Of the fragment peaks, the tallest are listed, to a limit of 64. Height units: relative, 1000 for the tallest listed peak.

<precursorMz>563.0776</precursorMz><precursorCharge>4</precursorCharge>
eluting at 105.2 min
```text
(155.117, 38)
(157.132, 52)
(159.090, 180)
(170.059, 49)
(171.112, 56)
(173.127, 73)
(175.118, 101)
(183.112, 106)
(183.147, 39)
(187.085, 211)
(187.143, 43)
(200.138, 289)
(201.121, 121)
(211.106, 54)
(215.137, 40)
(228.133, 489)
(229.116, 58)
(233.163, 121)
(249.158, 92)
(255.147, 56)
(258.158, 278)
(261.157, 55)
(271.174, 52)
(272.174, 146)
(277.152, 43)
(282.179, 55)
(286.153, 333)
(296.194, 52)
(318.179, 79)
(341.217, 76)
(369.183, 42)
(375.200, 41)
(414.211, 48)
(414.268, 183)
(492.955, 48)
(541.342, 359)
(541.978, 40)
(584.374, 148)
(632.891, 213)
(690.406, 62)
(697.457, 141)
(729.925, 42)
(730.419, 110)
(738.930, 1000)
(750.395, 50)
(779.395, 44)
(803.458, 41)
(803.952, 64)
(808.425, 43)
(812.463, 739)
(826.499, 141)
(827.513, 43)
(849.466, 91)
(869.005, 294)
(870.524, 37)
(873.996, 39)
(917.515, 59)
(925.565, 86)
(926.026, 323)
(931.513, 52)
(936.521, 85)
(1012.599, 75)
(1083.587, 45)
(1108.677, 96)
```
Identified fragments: 175.12 -> y1, 541.34 -> y5, 271.17 -> y5²⁺, 1108.68 -> y10, 632.89 -> y11²⁺, 690.41 -> y12²⁺, 738.93 -> y13²⁺, 492.96 -> y13³⁺, 812.46 -> y14²⁺, 541.98 -> y14³⁺, 869.01 -> y15²⁺, 926.03 -> y16²⁺, 286.15 -> b2, 729.93 -> y13-H2O²⁺, 730.42 -> y13-NH3²⁺, 803.46 -> y14-H2O²⁺, 803.95 -> y14-NH3²⁺, 917.52 -> y16-NH3²⁺, 258.16 -> a2, 171.11 -> internal LG, 187.14 -> internal LT-CO, 200.14 -> internal IN-CO, 215.14 -> internal LT, 228.13 -> internal IN, 233.16 -> internal IF-CO, 261.16 -> internal IF, 341.22 -> internal INI, 369.18 -> internal PDR, 375.20 -> internal NIF, 414.21 -> internal WIN, 159.09 -> imm. W
Proposed sequence: VWINIFPDRPLTQKPLGVR 0.99
Calculated mass: 2248.2844 Da
Precursor error: -1.4 ppm
Matched intensity: 69%
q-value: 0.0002
Order not fixed by the main ion series: V1-W2, P10-K14, P15-V18

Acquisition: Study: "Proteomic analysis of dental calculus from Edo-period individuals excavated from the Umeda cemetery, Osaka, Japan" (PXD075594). Experimental condition: organism: Homo sapiens; material: dental calculus (archaeological). Peptides were produced with trypsin as the protease. Acquisition: HCD on Q Exactive Plus.